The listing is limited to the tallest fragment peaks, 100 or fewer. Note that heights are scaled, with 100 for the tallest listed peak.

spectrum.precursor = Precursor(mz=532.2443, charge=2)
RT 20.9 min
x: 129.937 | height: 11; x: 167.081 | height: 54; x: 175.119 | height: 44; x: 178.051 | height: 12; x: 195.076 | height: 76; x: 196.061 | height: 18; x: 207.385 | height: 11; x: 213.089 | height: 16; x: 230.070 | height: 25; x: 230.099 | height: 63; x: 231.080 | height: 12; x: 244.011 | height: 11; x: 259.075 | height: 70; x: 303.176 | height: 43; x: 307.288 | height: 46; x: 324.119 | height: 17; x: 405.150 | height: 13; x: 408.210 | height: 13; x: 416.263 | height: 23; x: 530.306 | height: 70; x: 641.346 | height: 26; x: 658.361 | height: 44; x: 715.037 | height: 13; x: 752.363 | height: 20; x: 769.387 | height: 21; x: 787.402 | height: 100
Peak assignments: 175.119 y1 | 303.176 y2 | 416.263 y3 | 530.306 y4 | 658.361 y5 | 787.402 y6 | 769.387 y6-H2O | 213.089 b2-CH4SO | 259.075 b2-H2O
Proposed sequence: EM[Oxidation]EQNLQR
Estimated confidence: near certain, 99%
Modified residues: oxidation on M2
Chemical formula: C41H70N14O17S
Precursor error: -2.2 ppm
Matched intensity: 49%
Backbone bonds with an ion: 6 of 7
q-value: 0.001
Measured neutral mass: 1062.474 Da
Residues whose order the peaks leave open: E1-M2

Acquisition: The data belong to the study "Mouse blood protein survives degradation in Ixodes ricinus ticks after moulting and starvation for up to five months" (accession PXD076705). Source species: Ixodes ricinus. Experimental condition: material: whole tick protein extract (pooled ticks). For digestion, trypsin was used. Note that the data were acquired on Q Exactive HF with HCD fragmentation.